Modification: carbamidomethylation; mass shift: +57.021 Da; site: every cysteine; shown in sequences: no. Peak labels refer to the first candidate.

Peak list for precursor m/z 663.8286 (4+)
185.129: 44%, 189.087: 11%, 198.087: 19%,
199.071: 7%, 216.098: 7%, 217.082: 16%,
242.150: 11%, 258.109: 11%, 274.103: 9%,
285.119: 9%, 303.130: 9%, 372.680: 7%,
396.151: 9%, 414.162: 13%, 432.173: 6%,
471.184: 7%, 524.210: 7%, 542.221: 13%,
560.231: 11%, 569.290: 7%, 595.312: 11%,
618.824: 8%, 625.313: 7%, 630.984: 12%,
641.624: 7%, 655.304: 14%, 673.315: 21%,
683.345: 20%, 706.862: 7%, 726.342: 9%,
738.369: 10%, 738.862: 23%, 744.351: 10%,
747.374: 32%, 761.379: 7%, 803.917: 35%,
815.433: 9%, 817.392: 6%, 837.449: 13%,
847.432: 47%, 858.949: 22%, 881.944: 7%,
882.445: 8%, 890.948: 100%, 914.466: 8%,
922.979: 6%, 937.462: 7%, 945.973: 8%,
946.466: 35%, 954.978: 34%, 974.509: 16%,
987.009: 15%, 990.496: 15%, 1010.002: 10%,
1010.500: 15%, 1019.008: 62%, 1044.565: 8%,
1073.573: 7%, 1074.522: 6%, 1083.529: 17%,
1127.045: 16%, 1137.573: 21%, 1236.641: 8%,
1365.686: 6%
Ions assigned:
y(12) 2+: 747.374
y(13) 2+ +L: 803.917
y(14) 2+ +S: 847.432
y(15) 2+ +S: 890.948
y(16) 2+ +Q: 954.978
y(17) 2+ +A: 990.496
y(18) 2+ +G: 1019.008
y(19) 2+ +E: 1083.529
y(20) 2+ +S: 1127.045
b(2) +AI: 185.129
b(3) +G: 242.150
b(8): 673.315
b(9) +A: 744.351
y(12)-H2O 2+: 738.369
y(12)-NH3 2+: 738.862
y(15)-H2O 2+: 881.944
y(16)-H2O 2+: 945.973
y(16)-NH3 2+: 946.466
y(18)-H2O 2+: 1010.002
y(18)-NH3 2+: 1010.500
y(19)-H2O 2+: 1074.522
b(8)-H2O: 655.304
b(9)-H2O: 726.342
int SE-CO: 189.087
int QS-H2O: 198.087
int SE-H2O: 199.071
int QS: 216.098
int SE: 217.082
int EGA: 258.109
int SEG: 274.103
int QSS-H2O: 285.119
int QSS: 303.130
y(15)-H2O 2+ isotope: 882.445
Candidates:
#1 AIGSASEGAQSSLQ[Deamidated]EVYHKSMTLKE (0.90)
Modified residues: deamidation on Q14
Monoisotopic mass: 2651.2749 Da
Precursor mass error: +3.9 ppm
Explained intensity: 69%
Bonds covered: 11 of 24
Protein's organism: Homo sapiens
Neutral mass: 2651.285 Da

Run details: Sampled organism(s): Homo sapiens. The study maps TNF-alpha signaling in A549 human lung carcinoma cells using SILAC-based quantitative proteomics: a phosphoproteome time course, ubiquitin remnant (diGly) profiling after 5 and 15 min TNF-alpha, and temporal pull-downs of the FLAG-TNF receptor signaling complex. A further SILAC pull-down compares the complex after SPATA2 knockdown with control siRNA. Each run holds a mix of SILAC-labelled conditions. Which fragmentation method? HCD.